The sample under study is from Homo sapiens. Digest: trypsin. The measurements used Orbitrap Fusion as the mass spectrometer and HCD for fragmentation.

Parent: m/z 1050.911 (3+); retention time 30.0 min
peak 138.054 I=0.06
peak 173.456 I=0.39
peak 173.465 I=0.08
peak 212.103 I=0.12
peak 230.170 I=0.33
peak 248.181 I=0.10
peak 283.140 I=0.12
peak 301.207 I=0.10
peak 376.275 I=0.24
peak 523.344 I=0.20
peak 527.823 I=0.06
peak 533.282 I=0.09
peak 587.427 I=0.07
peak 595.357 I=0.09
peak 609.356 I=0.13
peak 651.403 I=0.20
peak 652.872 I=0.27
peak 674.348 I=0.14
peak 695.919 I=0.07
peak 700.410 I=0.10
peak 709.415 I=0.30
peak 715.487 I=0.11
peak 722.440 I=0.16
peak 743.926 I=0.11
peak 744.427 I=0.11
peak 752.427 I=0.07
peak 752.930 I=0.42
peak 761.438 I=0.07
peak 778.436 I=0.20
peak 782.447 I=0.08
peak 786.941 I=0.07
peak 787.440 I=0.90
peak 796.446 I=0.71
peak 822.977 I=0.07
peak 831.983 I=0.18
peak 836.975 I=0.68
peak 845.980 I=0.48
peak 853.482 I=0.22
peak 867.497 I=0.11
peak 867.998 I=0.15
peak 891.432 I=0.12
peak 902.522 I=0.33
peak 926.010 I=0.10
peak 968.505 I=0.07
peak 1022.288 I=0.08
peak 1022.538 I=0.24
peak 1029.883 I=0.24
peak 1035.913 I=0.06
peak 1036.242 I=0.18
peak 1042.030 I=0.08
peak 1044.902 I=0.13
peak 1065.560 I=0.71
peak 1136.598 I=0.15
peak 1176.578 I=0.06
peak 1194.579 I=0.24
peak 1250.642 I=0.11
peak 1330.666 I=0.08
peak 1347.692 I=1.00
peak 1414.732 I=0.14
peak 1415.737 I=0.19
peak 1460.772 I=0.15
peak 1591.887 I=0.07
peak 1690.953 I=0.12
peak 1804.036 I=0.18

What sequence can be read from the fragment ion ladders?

The precursor is at m/z 1050.911, its charge is 3+, and its neutral mass is 3149.711 Da.

y-ion ladder, read starting at the C-terminus, from H2O plus a proton (19.018):
y1 376.275: +357.257 = K(+229.16)
y2 523.344: +147.069 = F
y3 651.403: +128.059 = Q
y4 722.440: +71.037 = A
y5 853.482: +131.042 = M
y6 968.505: +115.023 = D
y7 1065.560: +97.055 = P
y8 1136.598: +71.038 = A
y9 1250.642: +114.044 = N
y10 1347.692: +97.050 = P
y11 1460.772: +113.080 = L/I
From the end of the y ladder to the whole peptide (MH+): 1689.95 = a gap, not read here

Reading from the N-terminal end, the b series starts at a proton (1.007):
b1 587.427: +586.420 = K(+229.16) with the terminal +229.16
b2 715.487: +128.060 = Q
b(n) 1591.887: +876.400 = a gap, not read here
b(n) 1690.953: +99.066 = V
b(n) 1804.036: +113.083 = L/I

Together the steps give [TMT6plex]-K[TMT6plex]Q<876.400>VLPNAPDMAQFK[TMT6plex], with each open stretch written as its mass. Any L could be I.

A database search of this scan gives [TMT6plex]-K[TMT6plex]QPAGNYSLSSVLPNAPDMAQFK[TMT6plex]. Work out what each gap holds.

The gap of 876.400 is PAGNYSLSS, calculated 876.398.
The peptide's calculated mass is 3149.715 Da.

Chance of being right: 99%
Fragment assignments: 212.10 internal PN | 230.17 intact tag | 283.14 internal PNA | 376.28 y1 | 523.34 y2 | 527.82 b6++ | 533.28 y7++ | 587.43 b1 | 609.36 b7++ | 651.40 y3 | 652.87 b8++ | 674.35 y10++ | 700.41 b9-H2O++ | 709.42 b9++ | 715.49 b2 | 722.44 y4 | 743.93 b10-H2O++ | 744.43 b10-H2O++ 13C | 752.93 b10++ | 787.44 b11-H2O++ | 796.45 b11++ | 836.98 b12-H2O++ | 845.98 b12++ | 853.48 y5 | 902.52 b13++ | 968.51 y6 | 1044.90 prec-H2O+++ | 1065.56 y7 | 1136.60 y8 | 1250.64 y9 | 1330.67 y10-NH3 | 1347.69 y10 | 1460.77 y11 | 1591.89 b11 | 1690.95 b12 | 1804.04 b13